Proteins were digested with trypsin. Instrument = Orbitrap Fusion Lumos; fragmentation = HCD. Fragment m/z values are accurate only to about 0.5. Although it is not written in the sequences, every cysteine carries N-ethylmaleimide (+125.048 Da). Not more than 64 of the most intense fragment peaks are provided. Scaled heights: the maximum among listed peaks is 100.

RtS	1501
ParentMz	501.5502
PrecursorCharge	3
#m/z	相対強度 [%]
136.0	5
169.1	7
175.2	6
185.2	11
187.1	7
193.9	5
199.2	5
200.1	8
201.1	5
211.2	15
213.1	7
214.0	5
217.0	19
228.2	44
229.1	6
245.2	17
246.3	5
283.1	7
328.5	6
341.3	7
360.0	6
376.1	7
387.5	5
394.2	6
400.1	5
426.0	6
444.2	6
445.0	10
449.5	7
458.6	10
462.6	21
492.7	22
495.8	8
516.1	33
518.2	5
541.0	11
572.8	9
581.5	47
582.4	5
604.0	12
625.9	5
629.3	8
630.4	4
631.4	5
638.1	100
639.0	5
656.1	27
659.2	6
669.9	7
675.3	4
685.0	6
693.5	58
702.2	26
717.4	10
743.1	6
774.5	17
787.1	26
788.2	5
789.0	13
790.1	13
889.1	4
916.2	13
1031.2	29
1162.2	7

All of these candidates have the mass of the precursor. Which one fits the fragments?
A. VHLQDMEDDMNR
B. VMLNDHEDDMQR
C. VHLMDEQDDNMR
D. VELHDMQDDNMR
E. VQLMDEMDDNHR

Pick E, VQLMDEMDDNHR. Matched b and y ions per candidate: 2 for A, 4 for B, 2 for C, 5 for D and 18 for E.

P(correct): 99%
Annotation:
- 426.0: y3
- 541.0: y4
- 656.1: y5
- 328.5: y5++
- 787.1: y6
- 394.2: y6++
- 916.2: y7
- 458.6: y7++
- 1031.2: y8
- 516.1: y8++
- 1162.2: y9
- 581.5: y9++
- 638.1: y10++
- 702.2: y11++
- 228.2: b2
- 449.5: y7-H2O++
- 629.3: y10-H2O++
- 788.2: y6 isotope